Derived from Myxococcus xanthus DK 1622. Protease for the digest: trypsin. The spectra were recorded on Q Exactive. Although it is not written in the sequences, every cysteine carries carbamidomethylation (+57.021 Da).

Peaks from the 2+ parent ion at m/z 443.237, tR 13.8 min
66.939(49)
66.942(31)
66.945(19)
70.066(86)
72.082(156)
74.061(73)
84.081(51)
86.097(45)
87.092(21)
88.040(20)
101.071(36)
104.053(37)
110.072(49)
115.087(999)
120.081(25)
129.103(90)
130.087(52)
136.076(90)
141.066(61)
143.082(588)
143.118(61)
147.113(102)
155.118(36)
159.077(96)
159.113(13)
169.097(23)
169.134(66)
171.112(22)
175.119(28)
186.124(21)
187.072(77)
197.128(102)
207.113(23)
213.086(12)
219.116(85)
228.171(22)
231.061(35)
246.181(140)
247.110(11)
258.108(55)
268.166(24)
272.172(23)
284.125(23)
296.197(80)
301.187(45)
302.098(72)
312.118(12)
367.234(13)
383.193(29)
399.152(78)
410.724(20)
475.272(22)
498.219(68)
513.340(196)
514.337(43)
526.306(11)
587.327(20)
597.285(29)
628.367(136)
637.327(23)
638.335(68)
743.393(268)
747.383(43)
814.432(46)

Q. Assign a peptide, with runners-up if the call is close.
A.
  AADDAPVVK (firm)

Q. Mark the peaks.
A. y1 at 147.11, y2 at 246.18, y5 at 513.34, y6 at 628.37, y7 at 743.39, y8 at 814.43, b2 at 143.08, b3 at 258.11, y1-H2O at 129.10, y1-NH3 at 130.09, y2-H2O at 228.17, a2 at 115.09, AD-CO internal at 159.08, AP internal at 169.10, PV-CO internal at 169.13, AD internal at 187.07, PV internal at 197.13, DD internal at 231.06, APV internal at 268.17, DAP internal at 284.13, PVV internal at 296.20, ADD internal at 302.10, APVV internal at 367.23, DAPV internal at 383.19, DDAP internal at 399.15, immonium P at 70.07, immonium V at 72.08, immonium K-NH3 at 84.08, immonium D at 88.04

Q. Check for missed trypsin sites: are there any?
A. Zero missed sites.